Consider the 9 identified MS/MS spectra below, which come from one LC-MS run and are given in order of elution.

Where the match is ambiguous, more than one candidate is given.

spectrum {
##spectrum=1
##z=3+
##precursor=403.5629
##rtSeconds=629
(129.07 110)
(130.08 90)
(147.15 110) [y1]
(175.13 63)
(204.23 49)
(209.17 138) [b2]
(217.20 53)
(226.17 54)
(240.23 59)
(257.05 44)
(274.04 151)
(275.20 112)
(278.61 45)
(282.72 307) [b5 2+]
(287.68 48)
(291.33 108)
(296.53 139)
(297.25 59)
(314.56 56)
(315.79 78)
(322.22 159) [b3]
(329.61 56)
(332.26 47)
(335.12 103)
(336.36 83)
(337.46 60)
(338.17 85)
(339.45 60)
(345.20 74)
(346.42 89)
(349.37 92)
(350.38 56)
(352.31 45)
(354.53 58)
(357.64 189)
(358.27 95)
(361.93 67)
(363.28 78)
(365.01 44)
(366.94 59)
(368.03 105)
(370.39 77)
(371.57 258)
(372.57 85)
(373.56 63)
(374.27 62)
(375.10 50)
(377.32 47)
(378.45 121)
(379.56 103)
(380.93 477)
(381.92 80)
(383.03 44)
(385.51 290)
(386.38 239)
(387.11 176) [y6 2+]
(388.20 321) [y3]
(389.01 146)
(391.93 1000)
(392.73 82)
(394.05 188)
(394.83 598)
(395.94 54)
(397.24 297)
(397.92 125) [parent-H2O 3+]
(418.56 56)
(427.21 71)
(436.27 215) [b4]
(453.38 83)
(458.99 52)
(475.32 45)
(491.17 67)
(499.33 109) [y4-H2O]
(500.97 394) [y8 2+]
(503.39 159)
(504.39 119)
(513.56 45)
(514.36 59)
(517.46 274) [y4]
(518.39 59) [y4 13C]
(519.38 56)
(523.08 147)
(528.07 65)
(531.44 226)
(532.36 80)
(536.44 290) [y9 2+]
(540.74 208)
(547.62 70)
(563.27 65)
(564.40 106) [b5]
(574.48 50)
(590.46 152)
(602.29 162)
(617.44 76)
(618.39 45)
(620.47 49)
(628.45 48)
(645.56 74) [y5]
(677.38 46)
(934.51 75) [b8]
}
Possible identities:
- HAINQQELKK - 99%

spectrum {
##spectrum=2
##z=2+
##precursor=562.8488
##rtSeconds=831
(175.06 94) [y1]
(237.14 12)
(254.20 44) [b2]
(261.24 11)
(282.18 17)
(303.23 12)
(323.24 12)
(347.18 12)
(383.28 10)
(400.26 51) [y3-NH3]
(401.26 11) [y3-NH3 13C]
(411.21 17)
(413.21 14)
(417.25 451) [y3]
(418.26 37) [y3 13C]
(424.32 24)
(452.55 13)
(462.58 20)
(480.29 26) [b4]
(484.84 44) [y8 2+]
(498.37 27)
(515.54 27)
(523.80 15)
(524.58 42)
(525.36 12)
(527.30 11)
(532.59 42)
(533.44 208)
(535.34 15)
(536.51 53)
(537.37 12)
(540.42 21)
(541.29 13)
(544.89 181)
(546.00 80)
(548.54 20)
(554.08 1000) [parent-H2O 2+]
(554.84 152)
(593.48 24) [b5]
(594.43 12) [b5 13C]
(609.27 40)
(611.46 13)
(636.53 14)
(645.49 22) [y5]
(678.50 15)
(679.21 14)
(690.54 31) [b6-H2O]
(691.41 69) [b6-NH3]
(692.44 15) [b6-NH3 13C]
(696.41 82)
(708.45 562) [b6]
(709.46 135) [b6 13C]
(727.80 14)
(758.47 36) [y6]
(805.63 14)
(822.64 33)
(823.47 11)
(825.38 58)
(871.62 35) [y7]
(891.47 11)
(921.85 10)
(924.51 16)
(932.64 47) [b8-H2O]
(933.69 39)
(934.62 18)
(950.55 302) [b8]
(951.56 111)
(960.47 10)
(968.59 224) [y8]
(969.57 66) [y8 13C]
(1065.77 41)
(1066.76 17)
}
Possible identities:
- RPIILDNKR - 99%

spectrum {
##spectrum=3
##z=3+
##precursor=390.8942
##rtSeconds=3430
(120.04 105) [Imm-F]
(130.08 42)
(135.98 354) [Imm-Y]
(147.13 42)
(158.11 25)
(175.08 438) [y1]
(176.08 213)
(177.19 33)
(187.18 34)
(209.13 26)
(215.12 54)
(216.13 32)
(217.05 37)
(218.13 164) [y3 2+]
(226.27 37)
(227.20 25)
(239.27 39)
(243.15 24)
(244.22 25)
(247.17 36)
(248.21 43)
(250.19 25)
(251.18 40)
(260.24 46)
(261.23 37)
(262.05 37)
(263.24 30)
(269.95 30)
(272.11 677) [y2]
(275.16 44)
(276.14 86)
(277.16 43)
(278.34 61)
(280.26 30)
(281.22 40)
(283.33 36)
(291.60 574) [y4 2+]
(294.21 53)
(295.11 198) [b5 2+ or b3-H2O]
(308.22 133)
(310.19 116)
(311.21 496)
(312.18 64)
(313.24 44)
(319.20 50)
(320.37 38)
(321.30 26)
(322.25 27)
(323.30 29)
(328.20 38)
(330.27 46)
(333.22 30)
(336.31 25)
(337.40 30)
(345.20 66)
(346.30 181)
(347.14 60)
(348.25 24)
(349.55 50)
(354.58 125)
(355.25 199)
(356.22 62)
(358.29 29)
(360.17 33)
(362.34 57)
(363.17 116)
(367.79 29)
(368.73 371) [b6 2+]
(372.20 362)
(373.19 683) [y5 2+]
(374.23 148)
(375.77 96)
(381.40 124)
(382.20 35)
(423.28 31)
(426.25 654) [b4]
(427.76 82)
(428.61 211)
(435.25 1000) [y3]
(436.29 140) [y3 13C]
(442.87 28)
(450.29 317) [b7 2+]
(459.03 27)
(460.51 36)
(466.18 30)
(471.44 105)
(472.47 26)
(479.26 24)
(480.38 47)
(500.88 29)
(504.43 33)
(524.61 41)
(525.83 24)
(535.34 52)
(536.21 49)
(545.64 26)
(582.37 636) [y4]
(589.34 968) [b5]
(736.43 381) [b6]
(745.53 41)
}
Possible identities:
- KAIIYFYPR - 99%

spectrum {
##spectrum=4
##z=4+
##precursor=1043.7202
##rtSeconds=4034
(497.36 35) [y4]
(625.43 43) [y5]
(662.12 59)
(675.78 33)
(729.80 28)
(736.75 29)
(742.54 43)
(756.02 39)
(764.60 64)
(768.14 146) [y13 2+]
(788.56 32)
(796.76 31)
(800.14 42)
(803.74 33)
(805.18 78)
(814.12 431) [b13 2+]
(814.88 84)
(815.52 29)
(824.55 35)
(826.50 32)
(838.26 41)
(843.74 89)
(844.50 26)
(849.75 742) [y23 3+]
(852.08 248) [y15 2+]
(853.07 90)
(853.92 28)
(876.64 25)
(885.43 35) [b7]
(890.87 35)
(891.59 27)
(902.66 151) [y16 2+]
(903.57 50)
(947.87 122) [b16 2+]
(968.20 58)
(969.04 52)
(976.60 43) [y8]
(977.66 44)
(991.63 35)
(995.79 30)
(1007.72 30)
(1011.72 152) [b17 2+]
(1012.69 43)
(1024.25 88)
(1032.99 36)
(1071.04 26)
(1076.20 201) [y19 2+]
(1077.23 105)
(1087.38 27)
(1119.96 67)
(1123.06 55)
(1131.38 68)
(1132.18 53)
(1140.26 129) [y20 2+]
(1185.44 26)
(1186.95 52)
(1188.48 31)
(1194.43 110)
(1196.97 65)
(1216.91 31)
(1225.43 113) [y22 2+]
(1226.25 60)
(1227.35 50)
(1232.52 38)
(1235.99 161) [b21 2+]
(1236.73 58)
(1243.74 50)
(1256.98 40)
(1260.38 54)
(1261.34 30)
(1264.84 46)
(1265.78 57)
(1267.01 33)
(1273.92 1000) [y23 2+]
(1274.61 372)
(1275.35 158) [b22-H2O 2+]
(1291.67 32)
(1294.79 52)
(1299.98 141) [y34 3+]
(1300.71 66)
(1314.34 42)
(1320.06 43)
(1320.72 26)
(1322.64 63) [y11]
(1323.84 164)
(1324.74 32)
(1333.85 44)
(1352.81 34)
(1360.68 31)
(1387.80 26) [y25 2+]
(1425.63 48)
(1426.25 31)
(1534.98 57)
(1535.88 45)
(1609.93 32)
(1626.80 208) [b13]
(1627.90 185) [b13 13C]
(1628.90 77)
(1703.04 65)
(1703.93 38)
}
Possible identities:
- FKTTDYEKQEQEVPGLQSEMTPAPDC[Carbamidomethyl]GETSYQGHQR - 99%

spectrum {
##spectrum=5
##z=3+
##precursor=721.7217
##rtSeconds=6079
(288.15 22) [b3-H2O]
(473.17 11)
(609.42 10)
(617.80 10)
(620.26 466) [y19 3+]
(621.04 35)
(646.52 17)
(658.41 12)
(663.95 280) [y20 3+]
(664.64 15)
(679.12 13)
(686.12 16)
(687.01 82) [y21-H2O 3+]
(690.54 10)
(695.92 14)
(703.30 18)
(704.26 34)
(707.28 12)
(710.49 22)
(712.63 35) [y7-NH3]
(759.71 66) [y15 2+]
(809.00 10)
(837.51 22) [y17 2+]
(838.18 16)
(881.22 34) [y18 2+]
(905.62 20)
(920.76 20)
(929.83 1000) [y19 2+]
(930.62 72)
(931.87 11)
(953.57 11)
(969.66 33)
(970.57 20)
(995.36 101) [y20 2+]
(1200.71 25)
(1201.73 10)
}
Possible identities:
- SSMPSGVGILGYAVDKGVALNK - 90%

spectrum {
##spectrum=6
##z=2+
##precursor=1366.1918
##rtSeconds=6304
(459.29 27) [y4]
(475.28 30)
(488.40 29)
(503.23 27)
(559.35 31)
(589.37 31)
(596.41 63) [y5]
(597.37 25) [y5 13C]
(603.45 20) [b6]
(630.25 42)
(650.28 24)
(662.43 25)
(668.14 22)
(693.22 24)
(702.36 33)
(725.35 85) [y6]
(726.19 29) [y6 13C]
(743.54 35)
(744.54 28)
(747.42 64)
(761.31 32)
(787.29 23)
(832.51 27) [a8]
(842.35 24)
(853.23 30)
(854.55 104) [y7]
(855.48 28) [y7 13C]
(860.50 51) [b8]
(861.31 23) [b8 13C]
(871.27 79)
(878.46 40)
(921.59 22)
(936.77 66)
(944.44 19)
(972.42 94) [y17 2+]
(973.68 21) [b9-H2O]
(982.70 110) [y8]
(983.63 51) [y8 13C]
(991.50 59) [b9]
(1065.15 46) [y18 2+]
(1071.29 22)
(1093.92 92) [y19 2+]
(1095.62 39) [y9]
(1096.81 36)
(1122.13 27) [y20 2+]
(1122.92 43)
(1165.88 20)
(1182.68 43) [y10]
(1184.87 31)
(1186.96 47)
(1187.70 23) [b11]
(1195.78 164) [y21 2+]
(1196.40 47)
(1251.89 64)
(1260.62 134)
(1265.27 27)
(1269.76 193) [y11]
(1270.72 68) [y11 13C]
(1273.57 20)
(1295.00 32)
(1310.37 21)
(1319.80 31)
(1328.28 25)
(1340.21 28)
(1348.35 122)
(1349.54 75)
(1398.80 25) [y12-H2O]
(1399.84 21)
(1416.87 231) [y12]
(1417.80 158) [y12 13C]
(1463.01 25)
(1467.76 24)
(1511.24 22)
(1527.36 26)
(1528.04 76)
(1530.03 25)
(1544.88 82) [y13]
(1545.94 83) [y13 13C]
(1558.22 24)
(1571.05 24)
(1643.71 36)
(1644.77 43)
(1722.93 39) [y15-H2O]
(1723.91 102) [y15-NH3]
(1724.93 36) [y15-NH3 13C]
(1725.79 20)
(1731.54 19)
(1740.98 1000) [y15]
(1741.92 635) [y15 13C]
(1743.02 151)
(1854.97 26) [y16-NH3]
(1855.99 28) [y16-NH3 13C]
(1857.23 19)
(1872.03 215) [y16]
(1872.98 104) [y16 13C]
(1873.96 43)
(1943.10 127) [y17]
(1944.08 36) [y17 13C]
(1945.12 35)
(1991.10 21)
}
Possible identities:
- IVEFGGWAMPVQFSSIKEEHNAVR - 99%

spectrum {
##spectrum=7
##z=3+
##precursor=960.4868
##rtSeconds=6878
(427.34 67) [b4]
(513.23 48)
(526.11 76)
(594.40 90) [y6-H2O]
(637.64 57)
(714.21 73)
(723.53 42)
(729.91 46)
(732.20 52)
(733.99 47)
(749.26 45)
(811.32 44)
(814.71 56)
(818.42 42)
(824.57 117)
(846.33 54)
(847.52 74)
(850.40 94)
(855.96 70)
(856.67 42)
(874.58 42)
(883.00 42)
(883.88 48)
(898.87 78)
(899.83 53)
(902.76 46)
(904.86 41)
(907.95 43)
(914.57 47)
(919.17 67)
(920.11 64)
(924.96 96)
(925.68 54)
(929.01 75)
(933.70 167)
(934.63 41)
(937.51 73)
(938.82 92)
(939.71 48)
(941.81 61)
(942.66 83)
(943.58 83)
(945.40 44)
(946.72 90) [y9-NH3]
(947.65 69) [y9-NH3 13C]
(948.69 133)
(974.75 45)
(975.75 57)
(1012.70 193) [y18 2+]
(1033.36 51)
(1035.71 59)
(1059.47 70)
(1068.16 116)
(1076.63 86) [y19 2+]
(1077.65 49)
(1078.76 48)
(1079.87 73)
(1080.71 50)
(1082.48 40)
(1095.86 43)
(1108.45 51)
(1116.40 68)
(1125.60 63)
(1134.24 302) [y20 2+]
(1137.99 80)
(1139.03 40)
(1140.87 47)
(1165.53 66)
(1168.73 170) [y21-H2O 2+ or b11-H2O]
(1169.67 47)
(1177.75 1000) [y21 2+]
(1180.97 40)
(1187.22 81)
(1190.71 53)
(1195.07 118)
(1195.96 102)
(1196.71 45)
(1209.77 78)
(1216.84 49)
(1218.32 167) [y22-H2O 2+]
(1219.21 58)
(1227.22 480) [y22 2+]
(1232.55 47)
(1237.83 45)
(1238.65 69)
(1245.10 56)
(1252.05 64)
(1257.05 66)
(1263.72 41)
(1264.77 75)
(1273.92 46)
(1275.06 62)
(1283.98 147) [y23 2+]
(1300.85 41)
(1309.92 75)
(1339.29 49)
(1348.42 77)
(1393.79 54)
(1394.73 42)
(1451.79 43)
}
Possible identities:
- AIEIVSDQTNDNINMEETIHVPVIGK - 99%

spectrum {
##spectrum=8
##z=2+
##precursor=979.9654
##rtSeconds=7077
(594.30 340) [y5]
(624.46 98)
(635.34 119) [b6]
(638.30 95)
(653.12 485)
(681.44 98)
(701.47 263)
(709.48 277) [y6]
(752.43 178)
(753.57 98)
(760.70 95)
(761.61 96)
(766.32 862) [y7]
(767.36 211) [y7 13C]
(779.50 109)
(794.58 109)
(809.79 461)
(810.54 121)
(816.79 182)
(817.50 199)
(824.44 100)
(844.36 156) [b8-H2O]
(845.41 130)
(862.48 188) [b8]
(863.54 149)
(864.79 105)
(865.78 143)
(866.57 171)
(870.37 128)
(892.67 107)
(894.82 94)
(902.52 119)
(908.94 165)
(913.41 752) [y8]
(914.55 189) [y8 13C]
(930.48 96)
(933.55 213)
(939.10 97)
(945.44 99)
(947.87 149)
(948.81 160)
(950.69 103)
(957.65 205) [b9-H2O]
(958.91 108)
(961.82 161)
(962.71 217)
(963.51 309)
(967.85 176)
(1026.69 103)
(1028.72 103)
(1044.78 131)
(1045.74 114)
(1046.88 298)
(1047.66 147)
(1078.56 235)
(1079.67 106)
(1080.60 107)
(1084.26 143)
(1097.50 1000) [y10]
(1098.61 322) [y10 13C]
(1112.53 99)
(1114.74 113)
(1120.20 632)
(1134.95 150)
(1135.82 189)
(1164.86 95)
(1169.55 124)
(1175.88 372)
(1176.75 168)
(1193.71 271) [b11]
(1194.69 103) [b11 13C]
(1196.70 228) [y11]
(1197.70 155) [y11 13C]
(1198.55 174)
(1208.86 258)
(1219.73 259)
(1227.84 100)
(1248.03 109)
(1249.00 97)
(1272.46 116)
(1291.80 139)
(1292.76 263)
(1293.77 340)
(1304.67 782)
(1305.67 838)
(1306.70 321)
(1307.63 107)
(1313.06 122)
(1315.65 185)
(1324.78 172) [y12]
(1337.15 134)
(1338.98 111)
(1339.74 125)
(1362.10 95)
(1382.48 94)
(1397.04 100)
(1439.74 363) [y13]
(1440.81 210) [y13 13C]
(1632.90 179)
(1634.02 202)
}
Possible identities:
- LGYSVDQVIAFGDSMNDK - 99%

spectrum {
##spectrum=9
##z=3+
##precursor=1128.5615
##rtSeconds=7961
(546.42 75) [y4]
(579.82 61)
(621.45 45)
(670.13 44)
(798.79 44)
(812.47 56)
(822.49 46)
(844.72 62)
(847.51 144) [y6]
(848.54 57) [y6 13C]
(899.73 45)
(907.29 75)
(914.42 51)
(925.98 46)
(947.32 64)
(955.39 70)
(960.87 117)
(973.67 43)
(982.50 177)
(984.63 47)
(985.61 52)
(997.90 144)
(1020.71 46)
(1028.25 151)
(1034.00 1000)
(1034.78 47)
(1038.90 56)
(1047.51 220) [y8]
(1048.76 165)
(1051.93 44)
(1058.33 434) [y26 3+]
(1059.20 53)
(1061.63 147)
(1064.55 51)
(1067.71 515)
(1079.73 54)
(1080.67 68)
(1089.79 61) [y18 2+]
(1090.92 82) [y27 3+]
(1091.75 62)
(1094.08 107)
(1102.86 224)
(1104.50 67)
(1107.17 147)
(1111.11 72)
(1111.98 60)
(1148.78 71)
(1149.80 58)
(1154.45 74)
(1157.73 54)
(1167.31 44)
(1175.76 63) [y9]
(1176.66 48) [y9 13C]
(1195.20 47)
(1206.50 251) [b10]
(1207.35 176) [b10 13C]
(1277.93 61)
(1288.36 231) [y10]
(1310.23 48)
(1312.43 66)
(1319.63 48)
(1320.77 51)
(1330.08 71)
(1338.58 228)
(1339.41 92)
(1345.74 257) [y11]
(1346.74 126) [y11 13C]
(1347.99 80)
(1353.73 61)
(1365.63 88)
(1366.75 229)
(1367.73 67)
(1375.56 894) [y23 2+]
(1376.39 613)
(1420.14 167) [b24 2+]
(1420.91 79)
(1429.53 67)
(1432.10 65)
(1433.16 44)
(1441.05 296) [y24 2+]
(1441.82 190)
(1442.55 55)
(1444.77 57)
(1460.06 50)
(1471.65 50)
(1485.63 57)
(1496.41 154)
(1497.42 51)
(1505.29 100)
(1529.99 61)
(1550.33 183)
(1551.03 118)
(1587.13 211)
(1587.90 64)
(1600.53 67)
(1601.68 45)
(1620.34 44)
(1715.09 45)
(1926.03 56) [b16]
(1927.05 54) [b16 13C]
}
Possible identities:
- LVYQMPTEDESREYLALGLQSIWDENKR - 90%

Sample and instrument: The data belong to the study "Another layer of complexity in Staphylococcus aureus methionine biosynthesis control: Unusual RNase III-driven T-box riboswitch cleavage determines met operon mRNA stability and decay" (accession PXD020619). The sample is from Staphylococcus aureus subsp. aureus str. Newman. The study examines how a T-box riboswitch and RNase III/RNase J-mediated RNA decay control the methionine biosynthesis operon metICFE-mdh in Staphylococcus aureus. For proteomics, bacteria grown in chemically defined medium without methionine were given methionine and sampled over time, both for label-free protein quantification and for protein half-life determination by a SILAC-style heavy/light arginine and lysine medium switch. Sample details: strain: Newman; material: cells; medium: chemically defined medium without methionine; treatment: methionine addition after methionine deprivation; dose: 10 mM methionine; time: 240 min after methionine addition; method: Orbitrap Elite, label-free. Peptides were generated by digestion with trypsin. Note that fragmentation was by CID. Fragment m/z values are accurate only to about 0.5.